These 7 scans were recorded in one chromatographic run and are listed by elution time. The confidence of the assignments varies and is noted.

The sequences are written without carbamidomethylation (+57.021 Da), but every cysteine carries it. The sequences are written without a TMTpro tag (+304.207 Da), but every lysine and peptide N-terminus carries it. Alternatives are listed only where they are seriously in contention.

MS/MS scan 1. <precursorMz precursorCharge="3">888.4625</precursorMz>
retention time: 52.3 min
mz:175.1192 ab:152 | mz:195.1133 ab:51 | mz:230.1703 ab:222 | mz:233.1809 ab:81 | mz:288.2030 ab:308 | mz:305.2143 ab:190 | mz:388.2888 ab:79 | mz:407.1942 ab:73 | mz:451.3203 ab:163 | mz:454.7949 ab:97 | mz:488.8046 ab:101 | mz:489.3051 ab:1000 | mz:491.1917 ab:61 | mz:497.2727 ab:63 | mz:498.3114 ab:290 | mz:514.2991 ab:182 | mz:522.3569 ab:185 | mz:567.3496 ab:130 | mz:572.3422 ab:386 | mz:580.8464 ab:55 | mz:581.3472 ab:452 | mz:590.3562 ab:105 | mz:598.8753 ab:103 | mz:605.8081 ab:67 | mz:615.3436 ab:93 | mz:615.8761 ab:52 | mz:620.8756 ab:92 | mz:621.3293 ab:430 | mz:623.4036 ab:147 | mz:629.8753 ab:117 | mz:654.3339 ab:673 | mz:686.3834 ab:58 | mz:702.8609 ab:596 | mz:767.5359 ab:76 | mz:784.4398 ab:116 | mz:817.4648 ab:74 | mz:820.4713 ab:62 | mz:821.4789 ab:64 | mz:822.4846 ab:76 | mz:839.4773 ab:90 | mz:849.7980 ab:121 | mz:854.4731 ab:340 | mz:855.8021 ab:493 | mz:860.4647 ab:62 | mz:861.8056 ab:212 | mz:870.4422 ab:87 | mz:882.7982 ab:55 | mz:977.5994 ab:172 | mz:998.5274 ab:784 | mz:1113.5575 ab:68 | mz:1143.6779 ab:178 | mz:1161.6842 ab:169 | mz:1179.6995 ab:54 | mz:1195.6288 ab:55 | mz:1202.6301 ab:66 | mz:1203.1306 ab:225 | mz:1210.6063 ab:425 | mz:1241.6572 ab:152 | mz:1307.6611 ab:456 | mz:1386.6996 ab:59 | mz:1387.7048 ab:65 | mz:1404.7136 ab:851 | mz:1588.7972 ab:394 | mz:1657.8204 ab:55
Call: GNKS(+79.97)PSPPPDGSPAATPEIR
P(correct): 0.98
Mods: phosphorylation on S4
Calculated mass: 2662.3613 Da
Precursor mass error: +1.6 ppm
Backbone bonds with an ion: 13 of 19
Marked peaks:
175.1192 y_1
195.1133 int. PP
288.2030 y_2
305.2143 whole tag
407.1942 int. PPPD
454.7949 b_3²⁺
489.3051 b_4-H3PO4²⁺
497.2727 y_4-NH3
514.2991 y_4
581.3472 b_6-H3PO4²⁺
605.8081 y_12²⁺
615.3436 y_5
621.3293 b_6-H2O²⁺
629.8753 b_7-H3PO4²⁺
654.3339 y_13²⁺
686.3834 y_6
702.8609 y_14²⁺
784.4398 b_10-H3PO4²⁺
854.4731 y_8
855.8021 prec-H3PO4³⁺
977.5994 b_4-H3PO4
998.5274 y_10
1113.5575 y_11
1161.6842 b_6-H3PO4
1210.6063 y_12
1241.6572 b_6-H2O
1307.6611 y_13
1386.6996 y_14-H2O
1387.7048 y_14-H2O 13C
1404.7136 y_14
1588.7972 y_16
1657.8204 y_17-H3PO4

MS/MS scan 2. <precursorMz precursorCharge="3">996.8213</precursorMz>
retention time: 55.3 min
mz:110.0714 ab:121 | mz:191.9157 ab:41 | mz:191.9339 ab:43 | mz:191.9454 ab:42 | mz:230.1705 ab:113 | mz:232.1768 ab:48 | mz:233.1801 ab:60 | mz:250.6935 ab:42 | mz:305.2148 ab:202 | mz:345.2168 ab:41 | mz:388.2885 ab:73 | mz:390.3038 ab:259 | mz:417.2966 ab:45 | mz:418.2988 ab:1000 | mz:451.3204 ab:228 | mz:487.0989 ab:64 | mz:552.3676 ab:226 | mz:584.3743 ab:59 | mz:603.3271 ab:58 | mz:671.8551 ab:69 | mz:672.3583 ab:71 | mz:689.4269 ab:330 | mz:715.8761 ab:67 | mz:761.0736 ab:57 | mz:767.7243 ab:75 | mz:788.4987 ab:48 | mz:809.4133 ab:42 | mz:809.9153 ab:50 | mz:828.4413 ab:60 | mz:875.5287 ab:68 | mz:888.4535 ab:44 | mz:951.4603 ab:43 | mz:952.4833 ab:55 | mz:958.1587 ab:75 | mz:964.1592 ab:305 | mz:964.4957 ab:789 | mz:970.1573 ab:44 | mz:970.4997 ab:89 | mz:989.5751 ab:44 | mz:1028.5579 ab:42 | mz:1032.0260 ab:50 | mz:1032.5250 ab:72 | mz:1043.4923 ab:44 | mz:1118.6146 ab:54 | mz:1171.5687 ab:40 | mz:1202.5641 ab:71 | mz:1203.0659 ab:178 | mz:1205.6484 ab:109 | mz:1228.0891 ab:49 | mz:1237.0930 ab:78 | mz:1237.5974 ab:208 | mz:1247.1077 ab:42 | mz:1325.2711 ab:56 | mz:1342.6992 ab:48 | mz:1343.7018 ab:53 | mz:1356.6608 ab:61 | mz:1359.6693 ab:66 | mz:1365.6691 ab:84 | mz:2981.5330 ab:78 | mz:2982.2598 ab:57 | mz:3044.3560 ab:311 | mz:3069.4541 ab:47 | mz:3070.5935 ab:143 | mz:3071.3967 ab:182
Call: LPS(+79.97)EDSLSSASTSHSENSVHTK
P(correct): 0.98
Mods: phosphorylation on S3
Calculated mass: 2987.4370 Da
Precursor mass error: +1.7 ppm
Backbone bonds with an ion: 13 of 21
Marked peaks:
110.0714 immonium H
305.2148 whole tag
345.2168 y_3²⁺
390.3038 a_1
418.2988 b_1
451.3204 y_1
552.3676 y_2
584.3743 b_3-H3PO4
603.3271 y_8²⁺
671.8551 y_9²⁺
672.3583 y_9²⁺ 13C
689.4269 y_3
788.4987 y_4
809.4133 y_12²⁺
809.9153 y_12²⁺ 13C
828.4413 b_5-H3PO4
875.5287 y_5
888.4535 y_14²⁺
951.4603 b_16-H3PO4²⁺
964.1592 prec-H3PO4³⁺
964.4957 prec-H3PO4³⁺ 13C
989.5751 y_6
1028.5579 b_7-H3PO4
1032.0260 y_17²⁺
1032.5250 y_17²⁺ 13C
1118.6146 y_7
1205.6484 y_8
1237.0930 y_21-H3PO4²⁺
1237.5974 y_21-H3PO4²⁺ 13C
1342.6992 y_9
1343.7018 y_9 13C

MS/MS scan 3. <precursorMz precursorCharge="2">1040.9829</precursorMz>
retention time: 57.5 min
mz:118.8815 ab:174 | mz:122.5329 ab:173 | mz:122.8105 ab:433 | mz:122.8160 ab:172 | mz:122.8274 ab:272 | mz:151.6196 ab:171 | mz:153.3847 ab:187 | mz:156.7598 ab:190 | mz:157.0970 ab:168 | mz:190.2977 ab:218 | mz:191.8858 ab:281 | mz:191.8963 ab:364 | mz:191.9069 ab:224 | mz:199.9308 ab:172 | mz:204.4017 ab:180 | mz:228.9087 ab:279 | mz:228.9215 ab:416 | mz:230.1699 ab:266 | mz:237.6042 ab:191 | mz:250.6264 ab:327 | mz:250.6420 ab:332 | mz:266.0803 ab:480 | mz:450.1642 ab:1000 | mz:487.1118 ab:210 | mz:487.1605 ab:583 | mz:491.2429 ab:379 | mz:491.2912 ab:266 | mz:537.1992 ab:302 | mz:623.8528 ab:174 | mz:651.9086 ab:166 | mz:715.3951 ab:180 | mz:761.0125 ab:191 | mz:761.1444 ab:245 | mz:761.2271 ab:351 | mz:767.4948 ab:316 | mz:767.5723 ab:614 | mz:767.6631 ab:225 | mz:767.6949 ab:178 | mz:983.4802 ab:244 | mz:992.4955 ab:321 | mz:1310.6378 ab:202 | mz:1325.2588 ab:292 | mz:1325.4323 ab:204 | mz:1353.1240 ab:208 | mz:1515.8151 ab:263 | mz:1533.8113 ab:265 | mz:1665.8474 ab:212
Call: RLSQSSLESATS(+79.97)PSCS
P(correct): 0.25
Also possible: RLSQSSLES(+79.97)ATSPSCS (prob. 0.15); RLSQSSLESAT(+79.97)SPSCS (prob. 0.15)
The site of the modification is ambiguous.
Marked peaks (top candidate):
266.0803 y_2
450.1642 y_4
1533.8113 b_12-H3PO4

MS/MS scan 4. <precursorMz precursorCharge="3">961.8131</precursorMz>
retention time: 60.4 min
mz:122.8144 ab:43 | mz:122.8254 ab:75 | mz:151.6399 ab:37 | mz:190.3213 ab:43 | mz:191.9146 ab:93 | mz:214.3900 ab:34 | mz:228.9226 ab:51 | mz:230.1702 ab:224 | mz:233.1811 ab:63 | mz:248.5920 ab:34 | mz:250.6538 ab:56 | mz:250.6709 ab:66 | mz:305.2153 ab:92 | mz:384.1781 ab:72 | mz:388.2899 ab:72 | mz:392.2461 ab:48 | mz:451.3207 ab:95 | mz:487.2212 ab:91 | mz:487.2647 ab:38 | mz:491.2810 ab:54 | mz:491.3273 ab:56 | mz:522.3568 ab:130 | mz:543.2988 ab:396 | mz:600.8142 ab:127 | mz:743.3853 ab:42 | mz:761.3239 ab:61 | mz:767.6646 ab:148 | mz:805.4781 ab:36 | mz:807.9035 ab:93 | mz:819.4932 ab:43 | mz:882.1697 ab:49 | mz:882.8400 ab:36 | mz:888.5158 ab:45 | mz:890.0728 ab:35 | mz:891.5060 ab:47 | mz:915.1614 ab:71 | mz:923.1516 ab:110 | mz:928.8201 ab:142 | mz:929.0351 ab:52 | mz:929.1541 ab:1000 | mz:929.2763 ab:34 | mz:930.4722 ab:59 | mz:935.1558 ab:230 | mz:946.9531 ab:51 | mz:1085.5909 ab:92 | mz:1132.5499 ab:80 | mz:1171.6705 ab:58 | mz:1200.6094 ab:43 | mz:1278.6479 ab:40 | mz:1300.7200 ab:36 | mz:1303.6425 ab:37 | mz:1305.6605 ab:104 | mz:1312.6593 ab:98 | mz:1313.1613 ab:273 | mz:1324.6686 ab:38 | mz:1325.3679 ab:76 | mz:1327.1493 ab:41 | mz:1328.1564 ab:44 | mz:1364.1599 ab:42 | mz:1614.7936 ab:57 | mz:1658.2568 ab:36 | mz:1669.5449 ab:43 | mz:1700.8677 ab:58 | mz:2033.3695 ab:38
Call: SKS(+79.97)YDEGLDDYREDAK
P(correct): 0.98
Mods: phosphorylation on S3
Calculated mass: 2882.4157 Da
Precursor mass error: +0.6 ppm
Backbone bonds with an ion: 8 of 15
Marked peaks:
305.2153 whole tag
392.2461 b_1
451.3207 y_1
522.3568 y_2
543.2988 y_6²⁺
600.8142 y_7²⁺
743.3853 y_10²⁺
807.9035 y_11²⁺
929.1541 prec-H3PO4³⁺
946.9531 y_13²⁺
1085.5909 y_6
1132.5499 b_14-H3PO4²⁺
1171.6705 b_5-H3PO4
1200.6094 y_7
1614.7936 y_11
1700.8677 b_10-H3PO4

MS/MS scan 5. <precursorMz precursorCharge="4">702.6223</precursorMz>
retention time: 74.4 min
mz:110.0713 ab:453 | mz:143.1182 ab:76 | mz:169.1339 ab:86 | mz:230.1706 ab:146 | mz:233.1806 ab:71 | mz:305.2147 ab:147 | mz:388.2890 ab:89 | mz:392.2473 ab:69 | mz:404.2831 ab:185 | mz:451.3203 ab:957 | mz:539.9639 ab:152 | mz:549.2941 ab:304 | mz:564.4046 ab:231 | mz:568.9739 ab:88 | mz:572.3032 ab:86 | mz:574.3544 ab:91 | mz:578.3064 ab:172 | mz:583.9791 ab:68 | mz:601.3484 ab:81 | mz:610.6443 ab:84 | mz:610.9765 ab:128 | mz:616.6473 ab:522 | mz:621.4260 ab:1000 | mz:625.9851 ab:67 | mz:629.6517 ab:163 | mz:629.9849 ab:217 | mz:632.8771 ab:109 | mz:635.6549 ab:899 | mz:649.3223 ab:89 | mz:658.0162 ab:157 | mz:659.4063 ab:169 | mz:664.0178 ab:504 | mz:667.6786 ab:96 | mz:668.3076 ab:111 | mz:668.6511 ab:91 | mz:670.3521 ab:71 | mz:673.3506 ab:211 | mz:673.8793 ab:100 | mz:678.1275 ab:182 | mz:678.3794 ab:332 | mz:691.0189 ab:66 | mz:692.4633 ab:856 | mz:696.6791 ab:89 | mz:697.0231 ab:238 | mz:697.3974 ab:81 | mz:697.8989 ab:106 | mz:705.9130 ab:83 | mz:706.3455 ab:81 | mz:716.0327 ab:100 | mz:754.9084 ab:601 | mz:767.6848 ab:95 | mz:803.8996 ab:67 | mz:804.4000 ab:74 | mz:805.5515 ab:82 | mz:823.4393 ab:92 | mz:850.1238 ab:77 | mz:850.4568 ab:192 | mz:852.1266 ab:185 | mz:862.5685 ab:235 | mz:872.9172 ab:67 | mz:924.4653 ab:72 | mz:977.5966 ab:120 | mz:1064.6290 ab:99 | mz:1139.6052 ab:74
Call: SLS(+79.97)EEKEDHSDGLAGLK
P(correct): 0.95
Also possible: S(+79.97)LSEEKEDHSDGLAGLK (prob. 0.05)
The site of the modification is ambiguous.
Mods: phosphorylation on S3
Calculated mass: 2806.4572 Da
Precursor mass error: +1.0 ppm
Backbone bonds with an ion: 10 of 16
Marked peaks (top candidate):
110.0713 immonium H
305.2147 whole tag
392.2473 b_1
451.3203 y_1
564.4046 y_2
574.3544 b_3-H3PO4
601.3484 y_9²⁺
621.4260 y_3
632.8771 b_6-H3PO4²⁺
668.3076 b_12³⁺
673.3506 b_6-NH3²⁺
678.1275 prec-H3PO4⁴⁺
678.3794 prec-H3PO4⁴⁺ 13C
692.4633 y_4
697.3974 b_7-H3PO4²⁺
697.8989 b_7-H3PO4²⁺ 13C
754.9084 b_8-H3PO4²⁺
803.8996 b_8²⁺
804.4000 b_8²⁺ 13C
805.5515 y_5
823.4393 b_9-H3PO4²⁺
862.5685 y_6
924.4653 b_11-H3PO4²⁺
977.5966 y_7
1064.6290 y_8

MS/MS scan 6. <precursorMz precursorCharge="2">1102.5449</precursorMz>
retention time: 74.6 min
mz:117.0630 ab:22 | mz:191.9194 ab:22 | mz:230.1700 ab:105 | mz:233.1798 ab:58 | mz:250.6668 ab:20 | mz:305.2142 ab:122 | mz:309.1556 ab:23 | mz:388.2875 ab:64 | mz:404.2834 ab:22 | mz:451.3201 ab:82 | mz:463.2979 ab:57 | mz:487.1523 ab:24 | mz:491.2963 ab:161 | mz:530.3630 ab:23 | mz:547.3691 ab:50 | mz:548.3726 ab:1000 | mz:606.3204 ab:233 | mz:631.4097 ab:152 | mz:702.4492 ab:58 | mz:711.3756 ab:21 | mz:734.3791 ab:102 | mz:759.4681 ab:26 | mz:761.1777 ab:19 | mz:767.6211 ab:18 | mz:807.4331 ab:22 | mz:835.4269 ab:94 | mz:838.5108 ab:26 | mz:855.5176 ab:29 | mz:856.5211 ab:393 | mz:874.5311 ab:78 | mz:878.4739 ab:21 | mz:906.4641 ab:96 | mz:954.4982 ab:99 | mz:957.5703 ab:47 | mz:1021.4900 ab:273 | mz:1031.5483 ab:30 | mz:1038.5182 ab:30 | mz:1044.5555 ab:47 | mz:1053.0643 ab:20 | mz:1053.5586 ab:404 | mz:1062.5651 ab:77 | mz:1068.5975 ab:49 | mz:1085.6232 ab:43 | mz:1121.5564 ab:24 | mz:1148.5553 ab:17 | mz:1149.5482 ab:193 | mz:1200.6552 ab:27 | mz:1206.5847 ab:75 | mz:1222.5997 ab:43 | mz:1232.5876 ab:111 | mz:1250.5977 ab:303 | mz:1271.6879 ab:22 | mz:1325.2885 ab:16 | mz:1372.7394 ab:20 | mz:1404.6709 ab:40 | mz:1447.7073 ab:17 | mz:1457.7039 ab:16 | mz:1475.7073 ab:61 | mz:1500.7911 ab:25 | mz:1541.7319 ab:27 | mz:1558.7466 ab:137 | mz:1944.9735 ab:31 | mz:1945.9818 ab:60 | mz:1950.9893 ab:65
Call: WDQTADQTPGAT(+79.97)PK
P(correct): 0.99
Mods: phosphorylation on T12
Calculated mass: 2203.0808 Da
Precursor mass error: -2.5 ppm
Backbone bonds with an ion: 12 of 13
Marked peaks:
305.2142 whole tag
451.3201 y_1
463.2979 a_1
491.2963 b_1
530.3630 y_2-H2O
548.3726 y_2
606.3204 b_2
631.4097 y_3-H3PO4
702.4492 y_4-H3PO4
711.3756 y_3-H2O
734.3791 b_3
759.4681 y_5-H3PO4
807.4331 a_4
835.4269 b_4
856.5211 y_6-H3PO4
878.4739 a_5
906.4641 b_5
954.4982 y_6
957.5703 y_7-H3PO4
1021.4900 b_6
1038.5182 y_7-NH3
1053.5586 prec-H3PO4²⁺
1085.6232 y_8-H3PO4
1121.5564 a_7
1149.5482 b_7
1200.6552 y_9-H3PO4
1222.5997 a_8
1232.5876 b_8-H2O
1250.5977 b_8
1271.6879 y_10-H3PO4
1372.7394 y_11-H3PO4
1404.6709 b_10
1447.7073 a_11
1457.7039 b_11-H2O
1475.7073 b_11
1500.7911 y_12-H3PO4
1558.7466 b_12-H3PO4

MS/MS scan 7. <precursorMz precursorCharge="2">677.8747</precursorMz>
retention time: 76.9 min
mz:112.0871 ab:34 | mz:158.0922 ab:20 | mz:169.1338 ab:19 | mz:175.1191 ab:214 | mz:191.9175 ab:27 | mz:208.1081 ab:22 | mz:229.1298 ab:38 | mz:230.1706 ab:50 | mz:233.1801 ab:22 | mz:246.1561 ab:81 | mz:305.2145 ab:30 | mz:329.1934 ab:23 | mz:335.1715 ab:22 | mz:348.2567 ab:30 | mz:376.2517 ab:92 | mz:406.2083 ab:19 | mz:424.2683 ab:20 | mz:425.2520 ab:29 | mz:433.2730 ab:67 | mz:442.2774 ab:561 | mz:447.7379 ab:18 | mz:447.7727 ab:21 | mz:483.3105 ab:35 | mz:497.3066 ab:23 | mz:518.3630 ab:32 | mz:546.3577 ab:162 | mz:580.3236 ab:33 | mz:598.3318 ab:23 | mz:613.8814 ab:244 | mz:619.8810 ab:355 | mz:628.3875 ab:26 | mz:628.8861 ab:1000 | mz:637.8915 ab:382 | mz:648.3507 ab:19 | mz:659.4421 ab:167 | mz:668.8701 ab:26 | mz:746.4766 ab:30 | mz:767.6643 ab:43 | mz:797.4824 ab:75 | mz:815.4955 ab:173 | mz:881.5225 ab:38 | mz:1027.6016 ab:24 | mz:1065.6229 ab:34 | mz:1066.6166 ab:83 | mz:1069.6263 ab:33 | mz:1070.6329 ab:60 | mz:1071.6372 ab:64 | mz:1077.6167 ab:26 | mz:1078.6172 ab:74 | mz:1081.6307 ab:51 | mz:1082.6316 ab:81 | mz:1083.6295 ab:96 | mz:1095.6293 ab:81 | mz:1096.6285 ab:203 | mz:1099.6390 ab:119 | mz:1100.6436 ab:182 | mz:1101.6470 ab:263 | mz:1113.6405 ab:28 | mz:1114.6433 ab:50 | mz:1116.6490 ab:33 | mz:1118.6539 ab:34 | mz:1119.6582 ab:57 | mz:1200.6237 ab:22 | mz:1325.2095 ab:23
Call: AGLLSS(+79.97)PVAR
P(correct): 0.99
Mods: phosphorylation on S6
Calculated mass: 1353.7342 Da
Precursor mass error: +0.5 ppm
Backbone bonds with an ion: 8 of 9
Marked peaks:
112.0871 immonium R-NH3
158.0922 y_1-NH3
175.1191 y_1
229.1298 y_2-NH3
246.1561 y_2
305.2145 whole tag
348.2567 a_1
376.2517 b_1
424.2683 y_4-H2O
425.2520 y_4-NH3
433.2730 b_2
442.2774 y_4
518.3630 a_3
546.3577 b_3
598.3318 y_6-H3PO4
628.8861 prec-H3PO4²⁺
659.4421 b_4
668.8701 prec-H2O²⁺
746.4766 b_5
815.4955 b_6-H3PO4
881.5225 y_9-H3PO4

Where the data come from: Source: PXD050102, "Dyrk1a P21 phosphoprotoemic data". organism=Mus musculus. Sample conditions: material: whole brain; time: postnatal day 21; extract: phosphopeptide immunoaffinity enrichment. The proteins had been digested by trypsin. Mass spectrometer Orbitrap Fusion, fragmentation HCD.